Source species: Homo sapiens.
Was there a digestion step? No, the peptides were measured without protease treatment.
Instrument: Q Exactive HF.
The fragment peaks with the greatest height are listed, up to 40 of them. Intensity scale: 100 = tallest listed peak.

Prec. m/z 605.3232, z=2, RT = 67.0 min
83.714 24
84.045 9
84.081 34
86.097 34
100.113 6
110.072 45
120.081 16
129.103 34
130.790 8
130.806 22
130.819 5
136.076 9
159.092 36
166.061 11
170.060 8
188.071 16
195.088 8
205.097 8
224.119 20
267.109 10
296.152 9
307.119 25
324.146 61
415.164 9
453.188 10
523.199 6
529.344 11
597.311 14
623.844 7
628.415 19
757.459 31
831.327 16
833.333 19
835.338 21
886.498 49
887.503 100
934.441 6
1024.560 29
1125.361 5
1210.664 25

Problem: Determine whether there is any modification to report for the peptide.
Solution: No reportable modification.

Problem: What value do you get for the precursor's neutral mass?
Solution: 1208.632 Da = 2 × (m/z − 1.00728).

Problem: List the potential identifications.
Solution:
1) WHEEVLRQL [confident, 99%]

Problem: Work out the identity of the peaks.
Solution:
- imm. E-H2O, 84.045
- imm. L/I, 86.097
- imm. H, 110.072
- imm. W, 159.092
- a2, 296.152
- b2, 324.146
- b3, 453.188
- y4, 529.344
- y5, 628.415
- y6, 757.459
- y7, 886.498

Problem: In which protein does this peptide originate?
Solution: Transformation/transcription domain-associated protein (TRRAP, Q9Y4A5), residues 3332 to 3340.

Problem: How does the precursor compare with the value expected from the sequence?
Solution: m/z (calc) = 605.3224; error = +1.4 ppm.